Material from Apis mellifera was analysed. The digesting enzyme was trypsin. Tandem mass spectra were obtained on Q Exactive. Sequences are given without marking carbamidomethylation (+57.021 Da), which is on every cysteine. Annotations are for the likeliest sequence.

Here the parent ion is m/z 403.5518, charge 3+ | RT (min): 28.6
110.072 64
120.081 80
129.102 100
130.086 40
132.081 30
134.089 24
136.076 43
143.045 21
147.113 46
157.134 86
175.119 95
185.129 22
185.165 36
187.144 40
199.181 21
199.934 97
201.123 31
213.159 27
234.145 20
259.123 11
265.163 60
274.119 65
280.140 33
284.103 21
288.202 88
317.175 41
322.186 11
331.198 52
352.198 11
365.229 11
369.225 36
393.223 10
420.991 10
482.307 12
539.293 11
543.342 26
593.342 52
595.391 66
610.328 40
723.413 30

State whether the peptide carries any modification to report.
No modification to report.

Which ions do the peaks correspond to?
* 147.113 = y1 +K
* 234.145 = y2 +S
* 331.198 = y3 +P
* 539.293 = y5 +AH
* 610.328 = y6 +A
* 723.413 = y7 +I
* 185.129 = b2 +AL
* 129.102 = y1-H2O
* 130.086 = y1-NH3
* 157.134 = a2
* 280.140 = internal-AAH
* 393.223 = internal-IAAH
* 110.072 = H immonium

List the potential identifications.
ALDWIAAHPSK
Confidence in the match: firm, 99%

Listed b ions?
b2.